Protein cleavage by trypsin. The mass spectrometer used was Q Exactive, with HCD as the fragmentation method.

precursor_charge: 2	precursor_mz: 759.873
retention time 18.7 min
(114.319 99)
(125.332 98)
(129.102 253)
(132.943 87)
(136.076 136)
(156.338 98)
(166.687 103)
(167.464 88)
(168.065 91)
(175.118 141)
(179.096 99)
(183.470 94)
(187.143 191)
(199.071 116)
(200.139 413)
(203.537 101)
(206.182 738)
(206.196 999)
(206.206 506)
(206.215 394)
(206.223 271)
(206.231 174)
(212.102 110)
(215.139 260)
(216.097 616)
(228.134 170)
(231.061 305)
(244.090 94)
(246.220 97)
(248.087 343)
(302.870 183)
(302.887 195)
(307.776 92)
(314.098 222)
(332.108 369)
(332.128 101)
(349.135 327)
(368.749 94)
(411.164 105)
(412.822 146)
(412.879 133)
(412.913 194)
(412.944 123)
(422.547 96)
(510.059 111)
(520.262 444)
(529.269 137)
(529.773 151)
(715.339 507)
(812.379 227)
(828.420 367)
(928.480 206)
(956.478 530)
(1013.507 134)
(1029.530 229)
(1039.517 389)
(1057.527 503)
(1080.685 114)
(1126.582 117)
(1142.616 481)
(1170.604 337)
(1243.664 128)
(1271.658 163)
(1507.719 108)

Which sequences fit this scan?
NIDRTDLQTITND - high, 99%

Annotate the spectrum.
- 200.139: a2
- 228.134: b2
- 231.061: y2-NH3
- 248.087: y2
- 332.108: y3-NH3
- 349.135: y3
- 520.262: b9-H2O 2+
- 529.269: b9 2+
- 529.773: b9 2+ iso1
- 715.339: b6
- 828.420: b7
- 928.480: a8
- 956.478: b8
- 1029.530: a9
- 1039.517: b9-H2O
- 1057.527: b9
- 1142.616: a10
- 1170.604: b10
- 1243.664: a11
- 1271.658: b11

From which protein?
Collagen alpha-3(VI) chain (Col6a3, E9PWQ3), residues 1574 to 1586.

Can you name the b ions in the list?
b2, b6, b7, b8, b9, b10 and b11.

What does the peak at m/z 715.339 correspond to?
The ion at m/z 715.339 is b6, corresponding to the first 6 residues (NIDRTD), charge 1+.